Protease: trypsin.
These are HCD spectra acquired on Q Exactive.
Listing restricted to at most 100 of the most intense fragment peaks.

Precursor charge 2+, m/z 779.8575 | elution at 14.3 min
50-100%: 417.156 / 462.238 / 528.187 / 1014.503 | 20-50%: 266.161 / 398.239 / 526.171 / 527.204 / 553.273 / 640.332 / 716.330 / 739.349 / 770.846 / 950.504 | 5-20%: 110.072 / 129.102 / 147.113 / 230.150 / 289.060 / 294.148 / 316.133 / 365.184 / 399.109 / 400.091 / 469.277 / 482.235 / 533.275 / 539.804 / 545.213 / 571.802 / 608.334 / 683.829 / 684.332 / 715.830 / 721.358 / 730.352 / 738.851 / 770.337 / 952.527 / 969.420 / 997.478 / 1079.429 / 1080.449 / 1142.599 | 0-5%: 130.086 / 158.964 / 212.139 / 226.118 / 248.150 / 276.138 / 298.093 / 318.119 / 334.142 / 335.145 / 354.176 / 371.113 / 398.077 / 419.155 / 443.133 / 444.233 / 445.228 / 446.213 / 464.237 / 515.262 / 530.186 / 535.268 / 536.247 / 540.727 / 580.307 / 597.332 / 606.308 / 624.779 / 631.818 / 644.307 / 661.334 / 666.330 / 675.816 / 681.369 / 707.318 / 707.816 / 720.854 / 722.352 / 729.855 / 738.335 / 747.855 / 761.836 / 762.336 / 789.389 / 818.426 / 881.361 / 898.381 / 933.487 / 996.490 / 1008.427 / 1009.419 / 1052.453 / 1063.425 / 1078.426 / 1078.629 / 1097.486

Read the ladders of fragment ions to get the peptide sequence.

Precursor record: m/z 779.8575 | charge 2+ | neutral mass 1557.700 Da.

From the C-terminus, the y series, with water plus one proton (19.018) as its origin:
y1 147.113: +128.095 = K
y2 294.148: +147.035 = M(+15.99)
y3 365.184: +71.036 = A
y4 462.238: +97.054 = P
y5 533.275: +71.037 = A
y6 661.334: +128.059 = Q
y7 789.389: +128.055 = Q
y9 1014.503: +225.114 = maybe P + Q; order not shown
y10 1142.599: +128.096 = K
The gap from the last y ion to the whole peptide (MH+) is 416.11, which corresponds to an unassigned stretch

Here is the b series, read from the N-terminus and starting from a proton (1.007):
b 545.213: +544.206 = an unassigned stretch
b 898.381: +353.168 = an unassigned stretch
b 1097.486: +199.105 = maybe A + Q; order not shown

These singly charged ions give only part of the sequence: <gap 416.11>K<gap 225.114>QQAPAM[Oxidation]K.

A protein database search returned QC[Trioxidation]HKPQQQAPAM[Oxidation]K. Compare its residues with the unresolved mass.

- QC[Trioxidation]H: calculated 416.111, observed 416.11
- PQ: calculated 225.111, observed 225.114
Whole peptide: calculated 1557.703 Da, measured 1557.700.

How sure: probable
Fragment annotation: 1014.503 [y(9)], 528.187 [b(4)-17], 462.238 [y(4)], 417.156 [int(C[Trioxidation]HK)], 950.504 [y(9)-64], 527.204 [b(4)-18], 266.161 [int(HK)], 398.239 [y(4)-64], 770.846 [parent-18^2], 716.330 [y(12)^2 13C], 640.332 [y(11)^2], 553.273 [int(PQQQA)], 715.830 [y(12)^2], 571.802 [y(10)^2], 533.275 [y(5)], 294.148 [y(2)], 129.102 [y(1)-18], 289.060 [int(C[Trioxidation]H)], 400.091 [b(3)-17], 684.332 [y(12)-64^2 13C], 1142.599 [y(10)], 608.334 [y(11)-64^2], 399.109 [b(3)-18], 1080.449 [b(9)-17], 316.133 [int(PAM[Oxidation])], 482.235 [int(PQQQ)], 539.804 [y(10)-64^2], 683.829 [y(12)-64^2], 469.277 [y(5)-64], 110.072 [imm. H], 545.213 [b(4)], 230.150 [y(2)-64], 147.113 [y(1)], 997.478 [y(9)-17], 365.184 [y(3)], 661.334 [y(6)], 354.176 [int(PQQ)], 747.855 [parent-64^2], 1009.419 [b(8)-17], 644.307 [y(6)-17], 789.389 [y(7)], 226.118 [int(PQ)], 898.381 [b(7)], 1008.427 [b(8)-18], 881.361 [b(7)-17], 707.816 [y(12)-17^2 13C], 276.138 [y(2)-18], 707.318 [y(12)-17^2], 130.086 [y(1)-17], 597.332 [y(6)-64], 1097.486 [b(9)], 631.818 [y(11)-17^2], 540.727 [b(9)-17^2], 624.779 [b(11)-17^2]